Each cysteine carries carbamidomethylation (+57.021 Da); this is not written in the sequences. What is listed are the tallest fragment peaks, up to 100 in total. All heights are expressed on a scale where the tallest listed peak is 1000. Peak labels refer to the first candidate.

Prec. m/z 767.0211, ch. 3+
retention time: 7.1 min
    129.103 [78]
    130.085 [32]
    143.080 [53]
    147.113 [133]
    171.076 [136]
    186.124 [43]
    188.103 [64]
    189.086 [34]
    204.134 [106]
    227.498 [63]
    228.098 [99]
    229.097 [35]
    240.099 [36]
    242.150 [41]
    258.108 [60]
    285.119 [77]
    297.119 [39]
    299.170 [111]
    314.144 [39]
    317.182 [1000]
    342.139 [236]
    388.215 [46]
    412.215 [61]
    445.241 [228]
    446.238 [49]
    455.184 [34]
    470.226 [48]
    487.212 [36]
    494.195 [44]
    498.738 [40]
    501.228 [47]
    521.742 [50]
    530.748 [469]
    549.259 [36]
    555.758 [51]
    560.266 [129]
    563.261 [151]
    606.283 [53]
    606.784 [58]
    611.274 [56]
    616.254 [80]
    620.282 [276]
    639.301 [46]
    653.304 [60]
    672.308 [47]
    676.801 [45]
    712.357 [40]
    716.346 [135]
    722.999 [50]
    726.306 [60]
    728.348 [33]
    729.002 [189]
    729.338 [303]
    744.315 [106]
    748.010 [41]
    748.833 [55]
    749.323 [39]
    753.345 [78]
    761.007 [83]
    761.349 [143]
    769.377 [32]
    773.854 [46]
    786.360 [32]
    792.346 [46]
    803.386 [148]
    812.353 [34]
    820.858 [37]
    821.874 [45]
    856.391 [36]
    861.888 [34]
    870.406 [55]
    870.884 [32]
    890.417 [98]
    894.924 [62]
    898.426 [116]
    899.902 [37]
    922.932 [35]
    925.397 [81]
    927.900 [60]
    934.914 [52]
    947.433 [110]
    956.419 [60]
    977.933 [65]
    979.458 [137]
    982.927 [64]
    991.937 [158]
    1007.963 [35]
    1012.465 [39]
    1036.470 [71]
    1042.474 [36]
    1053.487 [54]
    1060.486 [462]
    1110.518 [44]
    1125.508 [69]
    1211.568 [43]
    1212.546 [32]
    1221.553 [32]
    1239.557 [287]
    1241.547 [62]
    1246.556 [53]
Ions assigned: [(147.113, "y1+ +K"), (204.134, "y2+ +G"), (317.182, "y3+ +P(ox)"), (388.215, "y4+ +A"), (445.241, "y5+ +G"), (560.266, "y6+ +D"), (716.346, "y8+ +GV"), (803.386, "y9+ +S"), (890.417, "y10+ +S"), (947.433, "y11+ +G"), (1060.486, "y12+ +P(ox)"), (530.748, "y12++"), (1246.556, "y14+ +GE"), (773.854, "y17++ +GDK"), (922.932, "y20++ +GP(ox)K"), (979.458, "y21++ +P(ox)"), (1007.963, "y22++ +G"), (1036.470, "y23++ +G"), (729.002, "y24+++ +P(ox)"), (748.010, "y25+++ +G"), (228.098, "b3+ +GGP(ox)"), (285.119, "b4+ +G"), (342.139, "b5+ +G"), (455.184, "b6+ +P(ox)"), (753.345, "b9+ +GP(ox)K"), (925.397, "b11+ +GD"), (1053.487, "b12+ +K"), (1110.518, "b13+ +G"), (555.758, "b13++"), (1239.557, "b14+ +E"), (620.282, "b14++"), (676.801, "b15++ +P(ox)"), (748.833, "b17++ +GS"), (792.346, "b18++ +S"), (820.858, "b19++ +G"), (870.406, "b20++ +V"), (927.900, "b21++ +D"), (956.419, "b22++ +G"), (991.937, "b23++ +A"), (129.103, "y1-H2O+"), (130.085, "y1-NH3+"), (186.124, "y2-H2O+"), (299.170, "y3-H2O+"), (786.360, "y9-NH3+"), (1042.474, "y12-H2O+"), (521.742, "y12-H2O++"), (494.195, "b7-H2O+"), (1221.553, "b14-H2O+"), (611.274, "b14-H2O++"), (812.353, "b19-NH3++"), (861.888, "b20-NH3++"), (982.927, "b23-H2O++"), (314.144, "a5+"), (1211.568, "a14+"), (761.007, "p-H2O+++"), (761.349, "p-NH3+++"), (143.080, "int. GP(ox)-CO"), (171.076, "int. GP(ox)"), (240.099, "int. P(ox)GS-H2O"), (242.150, "int. P(ox)K"), (258.108, "int. P(ox)GS"), (412.215, "int. P(ox)GP(ox)K"), (501.228, "int. P(ox)GSSGV"), (729.338, "y24+++ 13C")]
ID: GGP(ox)GGP(ox)GP(ox)KGDKGEP(ox)GSSGVDGAP(ox)GK
Certainty: 70%
Alternatives: none

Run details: The sample derives from Bos taurus. The study follows how the rumen epithelium of dairy calves changes in protein make-up from birth to after weaning. Male Holstein calves were sampled at day 0, 30, 60 and 90 of age, five per age. Their rumen epithelium was profiled by label-free shotgun proteomics. Recorded for this sample: strain: Holstein; material: rumen epithelium. Protein cleavage by trypsin. MS2 spectra: HCD, acquired on Q Exactive HF.